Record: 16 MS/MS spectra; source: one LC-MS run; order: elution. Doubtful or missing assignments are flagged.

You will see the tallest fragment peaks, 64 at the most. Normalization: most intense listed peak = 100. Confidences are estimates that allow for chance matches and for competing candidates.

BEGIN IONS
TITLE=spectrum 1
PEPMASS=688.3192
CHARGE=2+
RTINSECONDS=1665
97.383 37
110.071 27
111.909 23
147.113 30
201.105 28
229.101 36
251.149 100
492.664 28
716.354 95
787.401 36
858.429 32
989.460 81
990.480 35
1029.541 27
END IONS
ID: GTPMMAAPAEANSK [fairly confident, 90%]
Matched intensity: 55%
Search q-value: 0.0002
Precursor neutral mass: 1374.624 Da
Peak labels: 147.11 -> y1, 716.35 -> y7, 787.40 -> y8, 858.43 -> y9, 989.46 -> y10, 201.11 -> PM-CO internal, 229.10 -> PM internal

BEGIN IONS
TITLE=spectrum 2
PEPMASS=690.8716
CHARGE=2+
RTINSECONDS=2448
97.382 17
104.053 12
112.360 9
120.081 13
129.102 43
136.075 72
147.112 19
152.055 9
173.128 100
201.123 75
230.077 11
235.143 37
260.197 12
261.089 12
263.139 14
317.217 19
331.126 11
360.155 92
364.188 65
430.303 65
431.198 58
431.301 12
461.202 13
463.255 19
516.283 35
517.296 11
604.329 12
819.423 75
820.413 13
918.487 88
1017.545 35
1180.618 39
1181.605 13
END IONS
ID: SIYVVSQSLQEK [confident, 99%]
Matched intensity: 62%
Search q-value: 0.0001
Precursor neutral mass: 1379.729 Da
Peak labels: 147.11 -> y1, 517.30 -> y4, 604.33 -> y5, 819.42 -> y7, 918.49 -> y8, 1017.55 -> y9, 1180.62 -> y10, 201.12 -> b2, 364.19 -> b3, 463.26 -> b4, 129.10 -> y1-H2O, 173.13 -> a2, 235.14 -> YV-CO internal, 263.14 -> YV internal, 136.08 -> Y immonium

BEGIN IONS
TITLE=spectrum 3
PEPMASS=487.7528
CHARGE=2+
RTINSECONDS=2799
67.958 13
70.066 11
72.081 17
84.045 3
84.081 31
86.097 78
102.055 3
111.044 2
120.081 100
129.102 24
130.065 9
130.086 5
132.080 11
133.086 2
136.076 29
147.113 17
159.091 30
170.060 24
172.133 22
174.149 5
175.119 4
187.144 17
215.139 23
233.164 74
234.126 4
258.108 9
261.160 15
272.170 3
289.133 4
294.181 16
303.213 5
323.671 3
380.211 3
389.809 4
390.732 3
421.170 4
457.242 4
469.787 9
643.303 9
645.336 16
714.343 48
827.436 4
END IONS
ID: FLAGEYFK [confident, 99%]
Matched intensity: 66%
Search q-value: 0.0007
Precursor neutral mass: 973.491 Da
Peak labels: 147.11 -> y1, 294.18 -> y2, 457.24 -> y3, 643.30 -> y5, 714.34 -> y6, 827.44 -> y7, 261.16 -> b2, 129.10 -> y1-H2O, 130.09 -> y1-NH3, 233.16 -> a2, 258.11 -> AGE internal, 421.17 -> AGEY internal, 84.05 -> E-H2O immonium, 84.08 -> K-NH3 immonium, 86.10 -> L/I immonium, 102.06 -> E immonium, 120.08 -> F immonium, 136.08 -> Y immonium

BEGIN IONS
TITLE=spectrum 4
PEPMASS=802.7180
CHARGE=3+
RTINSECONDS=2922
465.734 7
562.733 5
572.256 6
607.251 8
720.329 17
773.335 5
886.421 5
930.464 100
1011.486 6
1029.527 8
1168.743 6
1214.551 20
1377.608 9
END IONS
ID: KEDLDDGLQEAYVPINENSTR [fairly confident, 90%]
Matched intensity: 88%
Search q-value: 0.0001
Precursor neutral mass: 2405.132 Da
Peak labels: 720.33 -> y6, 930.46 -> y8, 465.73 -> y8²⁺, 1029.53 -> y9, 773.34 -> b7, 886.42 -> b8, 572.26 -> b10²⁺, 1214.55 -> b11, 1377.61 -> b12

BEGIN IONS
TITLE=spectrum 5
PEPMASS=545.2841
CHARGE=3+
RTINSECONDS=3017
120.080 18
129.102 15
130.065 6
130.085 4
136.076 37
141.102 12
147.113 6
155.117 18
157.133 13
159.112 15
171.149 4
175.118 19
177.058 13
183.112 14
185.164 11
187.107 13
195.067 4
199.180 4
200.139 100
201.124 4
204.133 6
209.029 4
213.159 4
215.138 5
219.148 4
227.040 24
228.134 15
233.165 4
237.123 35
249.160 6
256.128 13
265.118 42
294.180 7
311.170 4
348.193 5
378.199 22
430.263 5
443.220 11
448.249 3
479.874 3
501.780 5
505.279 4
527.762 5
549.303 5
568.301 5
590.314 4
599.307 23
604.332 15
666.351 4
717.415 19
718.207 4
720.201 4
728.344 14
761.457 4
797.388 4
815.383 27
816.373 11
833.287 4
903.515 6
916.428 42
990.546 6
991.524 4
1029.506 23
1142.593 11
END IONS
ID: NITYLLTSEGVMHR [confident, 99%]
Matched intensity: 54%
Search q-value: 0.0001
Precursor neutral mass: 1632.830 Da
Peak labels: 175.12 -> y1, 443.22 -> y3, 599.31 -> y5, 728.34 -> y6, 815.38 -> y7, 916.43 -> y8, 1029.51 -> y9, 1142.59 -> y10, 228.13 -> b2, 311.17 -> b3-H2O, 200.14 -> a2, 215.14 -> IT internal, 237.12 -> TY-CO internal, 265.12 -> TY internal, 378.20 -> ITY internal, 136.08 -> Y immonium

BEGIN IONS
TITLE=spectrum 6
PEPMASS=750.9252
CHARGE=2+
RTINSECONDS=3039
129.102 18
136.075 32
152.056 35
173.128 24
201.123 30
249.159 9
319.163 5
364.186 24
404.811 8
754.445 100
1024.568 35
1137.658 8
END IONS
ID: TVYLGNVPPNLSVK [fairly confident, 90%]
Matched intensity: 82%
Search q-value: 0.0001
Precursor neutral mass: 1499.836 Da
Peak labels: 754.45 -> y7, 1024.57 -> y10, 1137.66 -> y11, 201.12 -> b2, 364.19 -> b3, 129.10 -> y1-H2O, 173.13 -> a2, 136.08 -> Y immonium

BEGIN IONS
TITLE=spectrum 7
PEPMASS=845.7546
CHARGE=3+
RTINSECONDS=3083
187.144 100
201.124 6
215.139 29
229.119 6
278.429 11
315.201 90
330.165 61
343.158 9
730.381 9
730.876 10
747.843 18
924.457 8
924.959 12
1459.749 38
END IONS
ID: TIDLNMGTETPLTENHENPIPAK [tentative, 60%]; else none of these [tentative, 40%]
Precursor neutral mass: 2534.242 Da
Peak labels: 315.20 -> y3, 1459.75 -> y13, 730.38 -> y13²⁺, 924.46 -> y17²⁺, 215.14 -> b2, 330.17 -> b3, 201.12 -> y2-NH3, 187.14 -> a2, 229.12 -> ID internal, 343.16 -> DLN internal, 730.88 -> y13²⁺ iso1, 924.96 -> y17²⁺ iso1

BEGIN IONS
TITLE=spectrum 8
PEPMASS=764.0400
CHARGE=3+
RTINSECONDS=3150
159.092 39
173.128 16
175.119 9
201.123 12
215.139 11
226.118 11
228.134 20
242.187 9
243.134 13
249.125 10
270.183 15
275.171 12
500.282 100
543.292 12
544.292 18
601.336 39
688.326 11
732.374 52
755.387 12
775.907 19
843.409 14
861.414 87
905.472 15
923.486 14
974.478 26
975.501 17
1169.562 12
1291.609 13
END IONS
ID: IKDYTFSEQGFIEMTPQQK [fairly confident, 90%]
Matched intensity: 58%
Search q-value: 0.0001
Precursor neutral mass: 2289.098 Da
Peak labels: 275.17 -> y2, 500.28 -> y4, 601.34 -> y5, 732.37 -> y6, 861.41 -> y7, 242.19 -> b2, 1169.56 -> b10, 843.41 -> y7-H2O, 215.14 -> IE-CO internal, 226.12 -> PQ internal, 243.13 -> IE internal, 249.13 -> TF internal

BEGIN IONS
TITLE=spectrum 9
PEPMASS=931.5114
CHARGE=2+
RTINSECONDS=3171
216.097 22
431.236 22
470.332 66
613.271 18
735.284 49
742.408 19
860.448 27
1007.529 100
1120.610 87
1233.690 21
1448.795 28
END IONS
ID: VVSQSQIIFTTNIAAGGR [fairly confident, 90%]
Matched intensity: 71%
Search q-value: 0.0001
Precursor neutral mass: 1861.008 Da
Peak labels: 431.24 -> y5, 860.45 -> y9, 1007.53 -> y10, 1120.61 -> y11, 1233.69 -> y12, 1448.80 -> y14, 742.41 -> b7, 216.10 -> SQ internal

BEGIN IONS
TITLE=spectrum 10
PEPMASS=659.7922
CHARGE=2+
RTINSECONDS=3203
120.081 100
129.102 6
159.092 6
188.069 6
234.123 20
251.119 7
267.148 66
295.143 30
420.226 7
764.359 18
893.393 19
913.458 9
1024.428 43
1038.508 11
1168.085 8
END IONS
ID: FFMETQDWSK [fairly confident, 90%]
Matched intensity: 83%
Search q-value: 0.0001
Precursor neutral mass: 1317.570 Da
Peak labels: 420.23 -> y3, 764.36 -> y6, 893.39 -> y7, 1024.43 -> y8, 295.14 -> b2, 129.10 -> y1-H2O, 267.15 -> a2, 120.08 -> F immonium, 159.09 -> W immonium

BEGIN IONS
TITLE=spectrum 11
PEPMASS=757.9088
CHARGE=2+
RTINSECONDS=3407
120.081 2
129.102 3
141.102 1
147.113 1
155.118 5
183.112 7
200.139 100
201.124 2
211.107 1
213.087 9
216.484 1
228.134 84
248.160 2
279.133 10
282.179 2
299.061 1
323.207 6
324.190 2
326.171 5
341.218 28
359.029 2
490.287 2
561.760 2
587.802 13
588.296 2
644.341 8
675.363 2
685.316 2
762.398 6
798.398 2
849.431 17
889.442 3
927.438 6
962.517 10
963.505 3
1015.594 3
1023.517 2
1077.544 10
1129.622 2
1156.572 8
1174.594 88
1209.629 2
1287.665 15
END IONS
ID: NILPDLSSNALETK [fairly confident, 90%]
Matched intensity: 89%
Precursor neutral mass: 1513.803 Da
Peak labels: 147.11 -> y1, 248.16 -> y2, 490.29 -> y4, 675.36 -> y6, 762.40 -> y7, 849.43 -> y8, 962.52 -> y9, 1077.54 -> y10, 1174.59 -> y11, 587.80 -> y11²⁺, 1287.67 -> y12, 644.34 -> y12²⁺, 228.13 -> b2, 341.22 -> b3, 129.10 -> y1-H2O, 1156.57 -> y11-H2O, 211.11 -> b2-NH3, 323.21 -> b3-H2O, 324.19 -> b3-NH3, 200.14 -> a2, 183.11 -> LS-H2O internal, 201.12 -> LS internal, 213.09 -> PD internal, 326.17 -> LPD internal

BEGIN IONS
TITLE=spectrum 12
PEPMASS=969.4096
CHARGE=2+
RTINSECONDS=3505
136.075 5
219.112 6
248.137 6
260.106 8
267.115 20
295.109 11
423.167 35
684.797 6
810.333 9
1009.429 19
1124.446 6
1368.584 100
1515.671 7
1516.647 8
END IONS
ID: YMQFPFDAQSNTDSMR [fairly confident, 90%]
Matched intensity: 92%
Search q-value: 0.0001
Precursor neutral mass: 1936.805 Da
Peak labels: 810.33 -> y7, 1009.43 -> y9, 1124.45 -> y10, 1368.58 -> y12, 684.80 -> y12²⁺, 1515.67 -> y13, 295.11 -> b2, 423.17 -> b3, 267.12 -> a2, 260.11 -> MQ internal, 136.08 -> Y immonium

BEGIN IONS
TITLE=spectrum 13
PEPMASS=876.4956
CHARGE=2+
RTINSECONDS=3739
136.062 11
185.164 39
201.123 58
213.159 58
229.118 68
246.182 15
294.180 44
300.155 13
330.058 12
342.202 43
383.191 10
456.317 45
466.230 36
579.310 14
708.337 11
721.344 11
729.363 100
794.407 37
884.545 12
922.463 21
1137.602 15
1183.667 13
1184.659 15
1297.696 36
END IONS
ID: VIEINGGNADISLPIVK [fairly confident, 90%]
Matched intensity: 32%
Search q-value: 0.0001
Precursor neutral mass: 1750.977 Da
Peak labels: 246.18 -> y2, 456.32 -> y4, 884.55 -> y8, 1183.67 -> y12, 213.16 -> b2, 342.20 -> b3, 185.16 -> a2, 300.16 -> ADI internal

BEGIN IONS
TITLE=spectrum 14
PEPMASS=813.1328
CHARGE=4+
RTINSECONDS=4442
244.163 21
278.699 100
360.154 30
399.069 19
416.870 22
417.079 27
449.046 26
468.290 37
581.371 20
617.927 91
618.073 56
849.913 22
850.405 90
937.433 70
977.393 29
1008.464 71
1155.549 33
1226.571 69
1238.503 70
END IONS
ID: YEHVEFGDFNVLTPDFIAFASPQEDHPK [fairly confident, 90%]
Matched intensity: 56%
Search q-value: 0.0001
Precursor neutral mass: 3248.502 Da
Peak labels: 244.16 -> y2, 850.41 -> y7, 937.43 -> y8, 1008.46 -> y9, 1155.55 -> y10, 1226.57 -> y11, 849.91 -> y15²⁺, 977.39 -> b8, 1238.50 -> b10, 360.15 -> PDF internal

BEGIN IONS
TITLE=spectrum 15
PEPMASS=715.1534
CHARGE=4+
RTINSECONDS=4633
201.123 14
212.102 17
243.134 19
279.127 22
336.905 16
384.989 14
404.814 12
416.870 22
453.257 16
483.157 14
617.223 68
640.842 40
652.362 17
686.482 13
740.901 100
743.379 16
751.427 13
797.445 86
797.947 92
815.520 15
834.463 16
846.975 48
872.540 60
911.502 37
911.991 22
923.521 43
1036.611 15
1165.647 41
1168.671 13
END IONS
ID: LPNVDLVTALEVLSLGRPNLPTHNFK [fairly confident, 90%]
Matched intensity: 67%
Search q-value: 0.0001
Precursor neutral mass: 2856.584 Da
Peak labels: 743.38 -> y6, 640.84 -> y11²⁺, 740.90 -> y13²⁺, 797.45 -> y14²⁺, 846.98 -> y15²⁺, 911.50 -> y16²⁺, 652.36 -> b6, 751.43 -> b7, 923.52 -> b9, 1036.61 -> b10, 1165.65 -> b11, 834.46 -> b8-H2O, 201.12 -> VT internal, 212.10 -> PN internal, 243.13 -> LE internal, 797.95 -> y14²⁺ iso1

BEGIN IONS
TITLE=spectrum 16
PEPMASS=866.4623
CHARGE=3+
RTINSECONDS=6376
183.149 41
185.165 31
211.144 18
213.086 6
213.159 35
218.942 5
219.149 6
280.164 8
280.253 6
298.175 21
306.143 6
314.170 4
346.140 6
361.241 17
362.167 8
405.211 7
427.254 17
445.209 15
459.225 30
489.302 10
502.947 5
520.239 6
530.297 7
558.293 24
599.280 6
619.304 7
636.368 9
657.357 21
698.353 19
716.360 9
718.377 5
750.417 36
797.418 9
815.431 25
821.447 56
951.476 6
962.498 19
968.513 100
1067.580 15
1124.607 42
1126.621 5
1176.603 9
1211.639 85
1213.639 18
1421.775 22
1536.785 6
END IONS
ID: VLMDVVSAFVDPISGVFANFQTLK [confident, 99%]
Matched intensity: 86%
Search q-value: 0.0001
Precursor neutral mass: 2596.365 Da
Peak labels: 361.24 -> y3, 489.30 -> y4, 636.37 -> y5, 750.42 -> y6, 821.45 -> y7, 968.51 -> y8, 1067.58 -> y9, 1124.61 -> y10, 1211.64 -> y11, 1421.78 -> y13, 1536.79 -> y14, 213.16 -> b2, 459.23 -> b4, 558.29 -> b5, 657.36 -> b6, 815.43 -> b8, 962.50 -> b9, 1176.60 -> b11, 797.42 -> b8-H2O, 185.17 -> a2, 530.30 -> a5, 183.15 -> PI-CO internal, 211.14 -> PI internal, 213.09 -> DP internal, 280.16 -> PIS-H2O internal, 298.18 -> PIS internal, 306.14 -> SAF internal, 314.17 -> DVV internal, 346.14 -> MDV internal, 362.17 -> FVD internal, 405.21 -> VSAF internal, 445.21 -> MDVV internal

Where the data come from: The biological material was derived from Saccharomyces cerevisiae. IgG affinity purification of protein A-tagged NAT subunits with ribosomes; overnight trypsin digestion; nanoLC C18 50 cm column, 98 min gradient; Q Exactive Plus, positive mode, Top20 data-dependent HCD. Experimental condition: strain: BY4741; material: cells; genotype: ARD1-protein A tagged; treatment: bait Ard1p (NatA); extract: IgG affinity purification of translating ribosomes (sel-TRAP). The proteins were cleaved with trypsin. Dissociation method: HCD.